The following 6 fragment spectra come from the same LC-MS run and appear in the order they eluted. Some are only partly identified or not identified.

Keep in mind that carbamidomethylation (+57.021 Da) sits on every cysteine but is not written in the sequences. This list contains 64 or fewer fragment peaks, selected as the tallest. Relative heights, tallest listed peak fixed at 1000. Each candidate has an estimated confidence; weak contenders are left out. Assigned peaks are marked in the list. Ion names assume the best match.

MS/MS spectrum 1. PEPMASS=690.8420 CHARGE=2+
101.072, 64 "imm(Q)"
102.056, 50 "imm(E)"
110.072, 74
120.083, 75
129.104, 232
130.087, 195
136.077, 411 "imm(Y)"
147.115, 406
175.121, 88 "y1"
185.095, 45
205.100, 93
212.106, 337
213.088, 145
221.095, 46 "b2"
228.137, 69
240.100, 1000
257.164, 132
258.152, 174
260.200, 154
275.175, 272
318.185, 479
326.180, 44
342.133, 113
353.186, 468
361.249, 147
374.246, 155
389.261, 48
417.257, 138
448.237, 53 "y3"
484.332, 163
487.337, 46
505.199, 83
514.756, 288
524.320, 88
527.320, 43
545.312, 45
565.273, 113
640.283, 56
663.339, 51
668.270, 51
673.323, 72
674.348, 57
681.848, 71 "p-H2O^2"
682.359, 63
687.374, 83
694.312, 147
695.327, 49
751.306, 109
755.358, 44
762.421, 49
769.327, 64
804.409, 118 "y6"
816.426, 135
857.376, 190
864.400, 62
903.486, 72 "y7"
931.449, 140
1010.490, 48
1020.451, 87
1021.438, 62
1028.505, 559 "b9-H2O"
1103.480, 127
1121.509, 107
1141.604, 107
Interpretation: YGEQVNEILCR
Confidence: possible, 60%
Next best: anything else - possible, 40%

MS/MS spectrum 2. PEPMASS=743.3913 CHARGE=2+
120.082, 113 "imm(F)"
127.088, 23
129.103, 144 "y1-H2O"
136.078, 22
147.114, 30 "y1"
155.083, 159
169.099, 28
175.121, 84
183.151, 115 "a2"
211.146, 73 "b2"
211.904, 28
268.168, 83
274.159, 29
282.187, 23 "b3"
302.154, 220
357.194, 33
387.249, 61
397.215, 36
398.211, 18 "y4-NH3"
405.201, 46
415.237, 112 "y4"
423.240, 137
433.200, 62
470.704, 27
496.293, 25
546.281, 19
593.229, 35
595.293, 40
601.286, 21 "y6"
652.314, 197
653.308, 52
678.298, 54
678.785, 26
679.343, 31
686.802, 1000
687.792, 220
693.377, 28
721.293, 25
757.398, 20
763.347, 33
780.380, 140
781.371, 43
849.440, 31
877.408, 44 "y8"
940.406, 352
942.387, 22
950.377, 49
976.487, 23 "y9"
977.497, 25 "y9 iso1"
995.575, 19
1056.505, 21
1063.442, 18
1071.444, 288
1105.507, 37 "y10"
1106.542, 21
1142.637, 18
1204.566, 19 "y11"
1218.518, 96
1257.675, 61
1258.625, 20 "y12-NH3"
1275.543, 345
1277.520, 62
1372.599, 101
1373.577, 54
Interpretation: IPAVEVFEGEPGNK
Confidence: likely, 70%
Next best: anything else - unlikely, 30%

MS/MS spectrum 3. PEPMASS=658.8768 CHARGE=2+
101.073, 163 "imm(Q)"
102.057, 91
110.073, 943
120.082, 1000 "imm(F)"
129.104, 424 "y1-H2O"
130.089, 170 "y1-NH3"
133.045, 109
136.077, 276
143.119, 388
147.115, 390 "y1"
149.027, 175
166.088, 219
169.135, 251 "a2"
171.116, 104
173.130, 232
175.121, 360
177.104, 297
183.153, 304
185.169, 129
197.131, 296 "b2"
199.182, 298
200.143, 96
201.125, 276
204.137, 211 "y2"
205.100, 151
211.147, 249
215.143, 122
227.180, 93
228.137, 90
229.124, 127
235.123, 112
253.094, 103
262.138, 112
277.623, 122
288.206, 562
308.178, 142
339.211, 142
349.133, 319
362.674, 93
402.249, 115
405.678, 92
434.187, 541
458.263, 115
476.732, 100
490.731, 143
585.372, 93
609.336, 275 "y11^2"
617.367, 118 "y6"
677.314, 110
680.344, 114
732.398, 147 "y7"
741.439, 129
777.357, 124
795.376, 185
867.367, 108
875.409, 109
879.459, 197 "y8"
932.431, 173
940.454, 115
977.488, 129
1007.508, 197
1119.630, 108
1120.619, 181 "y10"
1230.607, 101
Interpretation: VPLQFDINSVGK
Confidence: confident, 99%
Calculated mass: 1315.7136 Da | Error: +19.3 ppm | Protein: UAP56-interacting factor (FYTTD1, Q96QD9) | Order not fixed by the main ion series: L3-Q4, I7-V10

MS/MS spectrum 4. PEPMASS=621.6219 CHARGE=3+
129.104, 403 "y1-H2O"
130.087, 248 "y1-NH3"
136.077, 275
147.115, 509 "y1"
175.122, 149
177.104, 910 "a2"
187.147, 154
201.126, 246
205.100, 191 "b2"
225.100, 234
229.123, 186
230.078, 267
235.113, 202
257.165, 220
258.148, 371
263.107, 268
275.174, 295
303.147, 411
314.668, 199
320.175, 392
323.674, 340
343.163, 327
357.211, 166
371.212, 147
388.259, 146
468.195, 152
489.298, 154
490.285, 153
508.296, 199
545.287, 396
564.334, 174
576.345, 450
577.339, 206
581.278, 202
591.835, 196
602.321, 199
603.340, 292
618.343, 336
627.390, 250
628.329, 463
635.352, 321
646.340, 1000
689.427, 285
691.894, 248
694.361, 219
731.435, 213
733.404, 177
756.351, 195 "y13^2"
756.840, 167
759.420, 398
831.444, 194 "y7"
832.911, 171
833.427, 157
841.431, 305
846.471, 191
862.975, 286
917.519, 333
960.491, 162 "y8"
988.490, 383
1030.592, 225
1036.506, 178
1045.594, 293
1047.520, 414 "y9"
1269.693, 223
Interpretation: GFFDDSFSEAHSEFLK
Confidence: probable, 90%
Calculated mass: 1861.8159 Da | Error: +15.0 ppm | Protein: Protein disulfide-isomerase A3 (PDIA3, P30101) | Order not fixed by the main ion series: G1-F2, D4-F7, A10-L15

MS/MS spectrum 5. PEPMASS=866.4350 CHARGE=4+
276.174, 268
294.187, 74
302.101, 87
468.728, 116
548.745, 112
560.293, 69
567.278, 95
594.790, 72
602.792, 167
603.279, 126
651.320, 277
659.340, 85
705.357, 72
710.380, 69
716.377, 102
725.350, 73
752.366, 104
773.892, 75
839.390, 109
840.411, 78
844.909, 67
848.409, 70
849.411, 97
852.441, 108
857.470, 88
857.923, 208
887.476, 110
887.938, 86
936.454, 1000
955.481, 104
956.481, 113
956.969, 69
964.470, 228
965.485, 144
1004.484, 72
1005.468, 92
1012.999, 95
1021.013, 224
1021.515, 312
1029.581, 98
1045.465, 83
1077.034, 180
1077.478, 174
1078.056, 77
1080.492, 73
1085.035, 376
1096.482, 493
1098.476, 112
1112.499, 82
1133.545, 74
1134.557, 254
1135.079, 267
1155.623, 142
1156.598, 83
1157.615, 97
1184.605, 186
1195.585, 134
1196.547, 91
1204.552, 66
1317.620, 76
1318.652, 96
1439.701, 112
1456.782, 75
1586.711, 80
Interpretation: unassigned

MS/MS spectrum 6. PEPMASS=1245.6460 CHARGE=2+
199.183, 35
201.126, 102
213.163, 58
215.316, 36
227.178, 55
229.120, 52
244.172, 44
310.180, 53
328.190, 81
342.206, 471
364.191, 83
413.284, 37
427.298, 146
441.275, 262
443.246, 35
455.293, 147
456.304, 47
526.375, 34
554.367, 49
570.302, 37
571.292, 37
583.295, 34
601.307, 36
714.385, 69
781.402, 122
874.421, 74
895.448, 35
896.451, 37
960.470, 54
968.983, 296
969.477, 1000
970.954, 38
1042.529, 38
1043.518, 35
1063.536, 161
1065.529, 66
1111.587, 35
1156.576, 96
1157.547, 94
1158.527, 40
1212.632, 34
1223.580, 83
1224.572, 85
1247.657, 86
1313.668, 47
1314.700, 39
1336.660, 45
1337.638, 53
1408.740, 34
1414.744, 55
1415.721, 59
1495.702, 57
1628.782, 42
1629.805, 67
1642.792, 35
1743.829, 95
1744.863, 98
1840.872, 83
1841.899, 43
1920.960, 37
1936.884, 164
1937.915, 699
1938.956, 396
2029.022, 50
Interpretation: unidentified

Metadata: The specimen is from Homo sapiens. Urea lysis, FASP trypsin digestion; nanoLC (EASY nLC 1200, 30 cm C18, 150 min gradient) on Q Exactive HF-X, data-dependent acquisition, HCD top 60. Sample details: strain: HK-2; material: cells; treatment: sodium oxalate. Digestion was done with trypsin. Fragmentation mode: HCD.